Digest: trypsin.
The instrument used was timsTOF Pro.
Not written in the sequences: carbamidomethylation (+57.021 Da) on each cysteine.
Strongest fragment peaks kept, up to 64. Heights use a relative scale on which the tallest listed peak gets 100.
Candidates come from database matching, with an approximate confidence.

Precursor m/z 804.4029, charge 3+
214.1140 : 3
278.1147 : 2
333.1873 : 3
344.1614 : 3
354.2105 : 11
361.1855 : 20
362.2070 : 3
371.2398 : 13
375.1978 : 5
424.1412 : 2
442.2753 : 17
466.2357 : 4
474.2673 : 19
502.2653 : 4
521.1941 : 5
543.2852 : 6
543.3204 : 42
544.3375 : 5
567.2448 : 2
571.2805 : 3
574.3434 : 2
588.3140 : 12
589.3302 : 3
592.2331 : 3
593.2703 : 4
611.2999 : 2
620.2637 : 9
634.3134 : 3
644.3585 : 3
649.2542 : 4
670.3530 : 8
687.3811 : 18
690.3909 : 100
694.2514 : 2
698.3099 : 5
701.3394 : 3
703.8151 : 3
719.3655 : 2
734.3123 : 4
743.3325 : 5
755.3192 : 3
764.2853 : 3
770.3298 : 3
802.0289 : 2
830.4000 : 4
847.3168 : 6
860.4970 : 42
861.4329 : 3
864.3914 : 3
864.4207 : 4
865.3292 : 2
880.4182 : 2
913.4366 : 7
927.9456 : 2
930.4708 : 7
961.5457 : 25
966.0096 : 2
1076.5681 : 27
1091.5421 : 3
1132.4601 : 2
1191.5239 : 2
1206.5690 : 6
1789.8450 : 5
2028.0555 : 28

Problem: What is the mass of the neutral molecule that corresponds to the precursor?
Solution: 2410.187 Da, where the mass equals 3 times (m/z − 1.00728).

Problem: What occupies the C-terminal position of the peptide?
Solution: Arginine [R].

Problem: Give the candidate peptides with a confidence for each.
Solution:
1) NVFINVGDAYNQDTGIFTAPVR (99%)

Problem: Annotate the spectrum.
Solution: 278.1147: internal-YN, 333.1873: a(3)+, 344.1614: b(3)-NH3+, 354.2105: y(3)-NH3+, 361.1855: b(3)+, 362.2070: internal-IFT, 371.2398: y(3)+, 442.2753: y(4)+, 474.2673: b(4)+, 521.1941: internal-YNQD, 543.3204: y(5)+, 571.2805: b(5)-NH3+, 588.3140: b(5)+, 670.3530: b(6)-NH3+, 687.3811: b(6)+, 690.3909: y(6)+, 860.4970: y(8)+, 913.4366: b(9)-NH3+, 930.4708: b(9)+, 961.5457: y(9)+, 1076.5681: y(10)+

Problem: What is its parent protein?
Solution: Cerebellin-4-like (LOC113093325, A0A6P6P1N2, Carassius auratus), residues 117 to 138.

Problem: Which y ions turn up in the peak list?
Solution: y3, y4, y5, y6, y8, y9 and y10.

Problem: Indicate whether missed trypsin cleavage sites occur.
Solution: No.

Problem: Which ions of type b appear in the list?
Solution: b3, b4, b5, b6 and b9.